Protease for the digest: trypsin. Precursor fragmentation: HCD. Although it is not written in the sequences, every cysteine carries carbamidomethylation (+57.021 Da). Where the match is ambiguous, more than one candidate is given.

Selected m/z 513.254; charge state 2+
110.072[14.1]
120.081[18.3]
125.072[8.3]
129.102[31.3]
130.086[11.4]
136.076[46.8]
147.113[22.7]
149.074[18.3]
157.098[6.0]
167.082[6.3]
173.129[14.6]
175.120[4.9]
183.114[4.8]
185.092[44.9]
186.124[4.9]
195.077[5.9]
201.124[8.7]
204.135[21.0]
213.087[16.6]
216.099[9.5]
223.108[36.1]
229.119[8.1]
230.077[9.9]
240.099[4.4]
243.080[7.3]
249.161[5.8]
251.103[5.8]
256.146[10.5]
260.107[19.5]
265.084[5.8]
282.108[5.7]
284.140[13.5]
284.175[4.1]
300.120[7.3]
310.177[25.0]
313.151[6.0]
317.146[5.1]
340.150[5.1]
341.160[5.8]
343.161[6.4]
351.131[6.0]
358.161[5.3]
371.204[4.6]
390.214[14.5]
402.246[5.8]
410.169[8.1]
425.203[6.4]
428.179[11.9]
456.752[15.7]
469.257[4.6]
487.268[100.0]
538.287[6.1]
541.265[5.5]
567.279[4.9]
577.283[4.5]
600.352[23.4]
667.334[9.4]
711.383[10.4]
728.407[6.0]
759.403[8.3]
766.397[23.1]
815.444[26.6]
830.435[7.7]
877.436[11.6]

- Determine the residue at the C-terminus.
  Lysine (K).

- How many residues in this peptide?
  It has 8 residues.

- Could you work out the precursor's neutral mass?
  1024.493 Da, found by subtracting 1.00728 from the m/z and multiplying the difference by 2.

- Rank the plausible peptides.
  MQVELDYK
Estimated probability: 99%

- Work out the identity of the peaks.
  129.102: y1-H2O, 130.086: y1-NH3, 136.076: imm. Y, 147.113: y1, 243.080: b2-NH3, 260.107: b2, 310.177: y2, 340.150: internal ELD-H2O, 341.160: b3-H2O, 358.161: internal ELD, 425.203: y3, 538.287: y4, 667.334: y5, 766.397: y6, 877.436: y7-NH3

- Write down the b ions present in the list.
  b2.